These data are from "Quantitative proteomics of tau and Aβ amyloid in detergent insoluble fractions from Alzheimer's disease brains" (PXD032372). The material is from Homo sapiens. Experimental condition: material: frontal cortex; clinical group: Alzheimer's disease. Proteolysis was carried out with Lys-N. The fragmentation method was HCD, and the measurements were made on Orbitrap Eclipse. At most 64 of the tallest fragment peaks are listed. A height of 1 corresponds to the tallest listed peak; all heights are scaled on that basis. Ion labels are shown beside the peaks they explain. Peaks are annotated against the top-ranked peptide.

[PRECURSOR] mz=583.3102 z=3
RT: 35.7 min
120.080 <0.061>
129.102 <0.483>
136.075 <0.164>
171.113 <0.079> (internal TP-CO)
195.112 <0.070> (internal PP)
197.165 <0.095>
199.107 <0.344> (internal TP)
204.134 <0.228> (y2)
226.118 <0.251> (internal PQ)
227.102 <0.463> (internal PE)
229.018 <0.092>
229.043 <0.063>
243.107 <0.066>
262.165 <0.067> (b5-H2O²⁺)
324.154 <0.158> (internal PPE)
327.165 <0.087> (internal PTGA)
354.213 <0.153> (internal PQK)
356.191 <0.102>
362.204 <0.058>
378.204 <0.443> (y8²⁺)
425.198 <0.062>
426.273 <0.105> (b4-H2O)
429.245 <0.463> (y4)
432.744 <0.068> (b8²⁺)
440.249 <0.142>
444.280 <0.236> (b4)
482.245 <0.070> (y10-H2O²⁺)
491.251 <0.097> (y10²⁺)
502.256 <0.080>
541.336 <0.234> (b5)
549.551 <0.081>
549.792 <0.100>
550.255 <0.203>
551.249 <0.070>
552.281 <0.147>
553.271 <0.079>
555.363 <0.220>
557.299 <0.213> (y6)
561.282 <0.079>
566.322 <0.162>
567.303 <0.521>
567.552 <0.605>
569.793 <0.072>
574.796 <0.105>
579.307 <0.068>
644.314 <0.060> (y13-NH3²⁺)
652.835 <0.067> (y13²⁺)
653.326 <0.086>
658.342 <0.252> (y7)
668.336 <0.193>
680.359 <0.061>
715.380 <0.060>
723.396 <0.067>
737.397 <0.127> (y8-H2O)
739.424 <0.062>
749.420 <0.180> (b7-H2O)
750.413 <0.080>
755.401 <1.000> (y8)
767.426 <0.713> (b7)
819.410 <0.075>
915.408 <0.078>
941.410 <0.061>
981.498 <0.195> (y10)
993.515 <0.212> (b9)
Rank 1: KTITPPEPEPTGAPQKG
Estimated confidence: 0.99
Mods: none | Elemental formula: C77H126N20O26 | Matched intensity: 58% | Cleavages seen: 9 of 16 | Neutral mass: 1746.909 Da